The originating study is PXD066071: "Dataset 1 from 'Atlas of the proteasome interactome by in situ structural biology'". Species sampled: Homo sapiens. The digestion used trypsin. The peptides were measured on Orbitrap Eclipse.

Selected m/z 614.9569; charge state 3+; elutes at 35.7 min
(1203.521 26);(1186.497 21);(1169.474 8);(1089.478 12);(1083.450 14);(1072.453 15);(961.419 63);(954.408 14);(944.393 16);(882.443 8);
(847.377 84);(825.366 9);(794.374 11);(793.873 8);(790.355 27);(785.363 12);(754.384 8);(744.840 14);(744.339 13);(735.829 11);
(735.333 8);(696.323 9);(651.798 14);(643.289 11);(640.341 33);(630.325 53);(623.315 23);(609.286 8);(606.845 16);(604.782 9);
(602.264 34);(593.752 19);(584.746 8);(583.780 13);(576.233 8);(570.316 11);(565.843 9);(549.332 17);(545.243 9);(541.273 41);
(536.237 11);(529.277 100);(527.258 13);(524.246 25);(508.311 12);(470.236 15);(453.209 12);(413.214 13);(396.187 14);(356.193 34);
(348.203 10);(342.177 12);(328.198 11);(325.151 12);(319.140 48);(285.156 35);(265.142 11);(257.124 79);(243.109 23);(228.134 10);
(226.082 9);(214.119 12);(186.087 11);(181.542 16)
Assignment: GAQVNAVNQNGC[+57.0215]TPLHY (confident)
Formula: C77H119N25O26S
Calculated mass: 1841.8479 Da
Precursor error: +0.5 ppm
Share of listed intensity explained: 83%
Organism: Homo sapiens
Stretches of unproven order: G1-Q3, P14-L15, H16-Y17
What each peak is:
- 319.140: y2
- 529.277: y4
- 265.142: y4++
- 630.325: y5
- 790.355: y6
- 847.377: y7
- 961.419: y8
- 1089.478: y9
- 545.243: y9++
- 1203.521: y10
- 602.264: y10++
- 651.798: y11++
- 744.339: y13++
- 793.873: y14++
- 257.124: b3
- 356.193: b4
- 470.236: b5
- 541.273: b6
- 640.341: b7
- 754.384: b8
- 882.443: b9
- 944.393: y8-NH3
- 1072.453: y9-NH3
- 536.237: y9-H2O++
- 1186.497: y10-NH3
- 593.752: y10-NH3++
- 643.289: y11-NH3++
- 735.333: y13-H2O++
- 735.829: y13-NH3++
- 785.363: y14-NH3++
- 453.209: b5-NH3
- 524.246: b6-NH3
- 623.315: b7-NH3
- 328.198: a4
- 609.286: prec-NH3+++
- 186.087: int(NA)
- 214.119: int(VN)
- 228.134: int(QV)
- 243.109: int(NQ)
- 285.156: int(VNA)
- 342.177: int(QVN)
- 348.203: int(PLH)
- 413.214: int(AQVN)
- 744.840: y13++ isotope
- 794.374: y14++ isotope